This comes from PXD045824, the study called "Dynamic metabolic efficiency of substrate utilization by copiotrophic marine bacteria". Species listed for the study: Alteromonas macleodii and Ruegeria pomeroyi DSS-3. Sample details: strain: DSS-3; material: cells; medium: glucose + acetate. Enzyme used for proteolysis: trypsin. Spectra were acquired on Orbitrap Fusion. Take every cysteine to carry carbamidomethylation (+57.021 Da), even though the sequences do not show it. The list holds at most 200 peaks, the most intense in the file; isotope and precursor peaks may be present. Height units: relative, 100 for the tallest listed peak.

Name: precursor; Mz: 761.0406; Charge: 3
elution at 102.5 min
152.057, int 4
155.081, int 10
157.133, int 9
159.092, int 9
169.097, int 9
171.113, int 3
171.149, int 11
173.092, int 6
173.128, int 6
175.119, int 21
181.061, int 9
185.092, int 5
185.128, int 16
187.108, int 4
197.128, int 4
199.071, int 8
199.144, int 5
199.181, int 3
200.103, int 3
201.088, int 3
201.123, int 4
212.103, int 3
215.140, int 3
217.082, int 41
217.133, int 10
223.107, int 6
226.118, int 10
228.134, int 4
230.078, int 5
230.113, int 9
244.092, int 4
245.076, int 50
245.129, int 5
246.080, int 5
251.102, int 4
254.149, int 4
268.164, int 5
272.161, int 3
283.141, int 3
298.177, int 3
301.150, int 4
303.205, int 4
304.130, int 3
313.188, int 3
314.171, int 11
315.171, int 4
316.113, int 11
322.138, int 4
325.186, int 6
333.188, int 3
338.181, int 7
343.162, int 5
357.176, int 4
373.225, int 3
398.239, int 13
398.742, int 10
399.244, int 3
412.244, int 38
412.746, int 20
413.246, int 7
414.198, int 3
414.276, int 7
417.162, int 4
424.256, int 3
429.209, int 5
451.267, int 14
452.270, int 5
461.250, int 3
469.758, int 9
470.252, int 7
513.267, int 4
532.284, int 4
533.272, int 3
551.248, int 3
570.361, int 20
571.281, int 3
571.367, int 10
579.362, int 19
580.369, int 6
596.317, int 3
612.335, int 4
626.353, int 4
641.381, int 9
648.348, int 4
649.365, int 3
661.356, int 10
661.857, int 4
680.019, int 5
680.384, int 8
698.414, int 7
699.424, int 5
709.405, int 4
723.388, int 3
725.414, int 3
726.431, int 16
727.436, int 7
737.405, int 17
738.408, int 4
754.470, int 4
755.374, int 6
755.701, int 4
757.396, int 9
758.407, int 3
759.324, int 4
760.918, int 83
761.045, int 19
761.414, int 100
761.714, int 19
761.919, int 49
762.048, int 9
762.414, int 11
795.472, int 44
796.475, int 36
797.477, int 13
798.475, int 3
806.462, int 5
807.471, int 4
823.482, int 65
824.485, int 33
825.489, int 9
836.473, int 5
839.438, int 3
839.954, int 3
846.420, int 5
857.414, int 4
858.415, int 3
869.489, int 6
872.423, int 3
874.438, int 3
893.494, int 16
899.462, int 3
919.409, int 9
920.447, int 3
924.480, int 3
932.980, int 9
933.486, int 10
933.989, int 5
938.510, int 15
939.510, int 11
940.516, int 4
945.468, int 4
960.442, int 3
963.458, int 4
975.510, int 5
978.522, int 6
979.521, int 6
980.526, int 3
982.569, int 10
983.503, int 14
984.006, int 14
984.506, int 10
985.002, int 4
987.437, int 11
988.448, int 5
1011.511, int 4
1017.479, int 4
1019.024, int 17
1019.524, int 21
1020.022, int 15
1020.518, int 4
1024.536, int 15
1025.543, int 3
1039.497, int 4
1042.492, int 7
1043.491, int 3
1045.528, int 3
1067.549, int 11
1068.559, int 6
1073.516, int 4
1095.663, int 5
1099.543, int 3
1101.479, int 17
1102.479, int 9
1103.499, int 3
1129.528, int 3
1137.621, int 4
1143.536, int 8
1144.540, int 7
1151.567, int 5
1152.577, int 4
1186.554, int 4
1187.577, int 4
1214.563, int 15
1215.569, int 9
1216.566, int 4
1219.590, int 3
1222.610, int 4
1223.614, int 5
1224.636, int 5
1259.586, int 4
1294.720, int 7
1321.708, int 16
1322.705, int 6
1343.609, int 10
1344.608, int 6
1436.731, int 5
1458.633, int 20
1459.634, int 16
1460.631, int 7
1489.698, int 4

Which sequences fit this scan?
DEATGERLDNLEDPFKLYR, secure, 99%

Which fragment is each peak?
ion	m/z
y6	823.482
b2	245.076
a2	217.082
y6(2+)	412.244
y6 M+1	824.485
y1	175.119
y17(2+) M+1	1019.524
b13	1458.633
y6(2+) M+1	412.746
precursor(3+)	761.045
y4	579.362
y17(2+)	1019.024
b10	1101.479
y5	726.431
b13 M+1	1459.634
b11	1214.563
y7	938.510
y17(2+) M+2	1020.022
y16(2+) M+1	984.006
y16(2+)	983.503
y3	451.267
b3	316.113
b9	987.437
y8	1067.549
y7 M+1	939.510
y16(2+) M+2	984.506
int. PF-CO	217.133
int. AT-H2O	155.081
b12	1343.609
y15(2+) M+1	933.486
b10 M+1	1102.479
b11 M+1	1215.569
y6 M+2	825.489
y7(2+)	469.758
y15(2+)	932.980
int. ATG	230.113
y6(2+) M+2	413.246
y2	338.181
y5 M+1	727.436
b13 M+2	1460.631
b12 M+1	1344.608
y8 M+1	1068.559
int. AT	173.092
y4 M+1	580.369
int. PF	245.129
b2 M+1	246.080
int. DN	230.078
y15(2+) M+2	933.989
int. LDN	343.162
y3 M+1	452.270
y6-NH3	806.462
b9 M+1	988.448
y17(2+) M+3	1020.518
int. NL	228.134
y6-NH3 M+1	807.471
b11 M+2	1216.566
b7	759.324
b17-H2O(2+)	963.458
int. NLE	357.176
y5-NH3	709.405
y7 M+2	940.516
b4	417.162
y16(2+) M+3	985.002
int. PFK	373.225
y13(2+)	839.954
b10(2+)	551.248
int. EA	201.088
int. ATG-H2O	212.103
Probably co-isolated: VVDVQALAGDSVDNVPGAPGIGVK, 3+, precursor 759.74. Ions: b2 199.144, y3 303.205, b3 314.171, y6 570.361, b6 612.335, y8 698.414, b7 725.414, y9 795.472